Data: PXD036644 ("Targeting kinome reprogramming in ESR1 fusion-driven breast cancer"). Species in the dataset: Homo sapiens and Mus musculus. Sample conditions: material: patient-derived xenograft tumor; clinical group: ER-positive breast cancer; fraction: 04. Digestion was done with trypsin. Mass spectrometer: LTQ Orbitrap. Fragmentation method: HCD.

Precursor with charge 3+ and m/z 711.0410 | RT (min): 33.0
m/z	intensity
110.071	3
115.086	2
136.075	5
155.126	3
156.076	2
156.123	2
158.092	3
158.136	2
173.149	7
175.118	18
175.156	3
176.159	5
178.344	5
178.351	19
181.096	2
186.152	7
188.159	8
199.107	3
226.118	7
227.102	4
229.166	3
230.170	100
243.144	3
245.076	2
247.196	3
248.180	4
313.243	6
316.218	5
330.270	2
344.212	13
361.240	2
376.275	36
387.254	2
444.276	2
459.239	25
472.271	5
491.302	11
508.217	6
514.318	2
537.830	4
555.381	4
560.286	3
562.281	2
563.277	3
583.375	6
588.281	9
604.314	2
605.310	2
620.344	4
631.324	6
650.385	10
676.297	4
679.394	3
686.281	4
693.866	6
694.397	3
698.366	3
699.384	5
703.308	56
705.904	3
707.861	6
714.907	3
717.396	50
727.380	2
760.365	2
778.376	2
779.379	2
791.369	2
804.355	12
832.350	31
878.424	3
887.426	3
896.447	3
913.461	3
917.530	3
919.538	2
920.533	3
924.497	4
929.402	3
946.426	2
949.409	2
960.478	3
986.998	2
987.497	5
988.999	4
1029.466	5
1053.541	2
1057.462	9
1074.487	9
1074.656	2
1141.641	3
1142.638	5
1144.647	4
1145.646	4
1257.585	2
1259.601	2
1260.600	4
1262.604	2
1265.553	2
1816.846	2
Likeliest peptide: (tmt)-NDEDEPQK(tmt)PEDK(tmt) (0.99)
Elemental formula: C82[13C]12H150N19[15N]3O33
Precursor error: -1.8 ppm
Residues whose order the peaks leave open: none
Assigned peaks: internal EP-CO 199.107 | internal PQ 226.118 | internal EP 227.102 | whole tag 230.170 | internal DE 245.076 | a1 316.218 | b1 344.212 | y1 376.275 | b2 459.239 | y2 491.302 | y5^2 537.830 | a3 560.286 | internal PQK(tmt) 583.375 | b3 588.281 | y3 620.344 | y7^2 650.385 | b4-NH3 686.281 | y4-H2O 699.384 | b4 703.308 | y8-H2O^2 705.904 | b8^2 707.861 | y8^2 714.907 | y4 717.396 | a5 804.355 | b5 832.350 | b11^2 878.424 | internal PQK(tmt)PED 924.497 | b6 929.402 | a7 1029.466 | b7 1057.462 | y5 1074.656